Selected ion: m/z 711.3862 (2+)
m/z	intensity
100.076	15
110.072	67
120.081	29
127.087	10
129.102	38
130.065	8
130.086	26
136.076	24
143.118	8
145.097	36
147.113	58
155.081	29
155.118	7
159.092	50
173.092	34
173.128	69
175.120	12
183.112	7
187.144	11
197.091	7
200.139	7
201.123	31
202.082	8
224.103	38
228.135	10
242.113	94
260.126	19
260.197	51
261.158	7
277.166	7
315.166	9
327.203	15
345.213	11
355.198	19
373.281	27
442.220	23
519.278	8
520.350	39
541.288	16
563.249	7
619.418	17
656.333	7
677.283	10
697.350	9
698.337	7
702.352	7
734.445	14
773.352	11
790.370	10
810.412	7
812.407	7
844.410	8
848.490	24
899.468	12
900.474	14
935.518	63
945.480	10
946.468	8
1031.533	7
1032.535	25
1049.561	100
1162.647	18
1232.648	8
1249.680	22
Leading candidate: ATSLNSNDVFILK
Posterior probability: 99%
Alternatives: -
Theoretical neutral mass: 1420.7562 Da
Error: +1.2 ppm
Share of listed intensity explained: 66%
Bond coverage: 11 of 12
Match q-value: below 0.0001
Protein match: Villin-1 (Vil1, Q62468)
Neutral mass: 1420.758 Da
Matched peaks: 147.11 is y1 +K | 260.20 is y2 +L | 373.28 is y3 +I | 520.35 is y4 +F | 619.42 is y5 +V | 734.45 is y6 +D | 848.49 is y7 +N | 935.52 is y8 +S | 1049.56 is y9 +N | 1162.65 is y10 +L | 1249.68 is y11 +S | 173.09 is b2 +AT | 260.13 is b3 +S | 129.10 is y1-H2O | 130.09 is y1-NH3 | 1032.54 is y9-NH3 | 1232.65 is y11-NH3 | 155.08 is b2-H2O | 242.11 is b3-H2O | 355.20 is b4-H2O | 145.10 is a2 | 173.13 is internal-SL-CO | 183.11 is internal-SL-H2O | 200.14 is internal-LN-CO | 201.12 is internal-SL | 202.08 is internal-NS | 228.14 is internal-LN | 261.16 is internal-FI | 315.17 is internal-SLN | 120.08 is immonium F

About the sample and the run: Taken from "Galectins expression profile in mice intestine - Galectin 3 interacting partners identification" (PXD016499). Sample source (organism): Mus musculus. Conditions of this sample: strain: C57BL/6; material: jejunum enterocytes. The proteins had been digested by trypsin. Fragment ions were generated by HCD.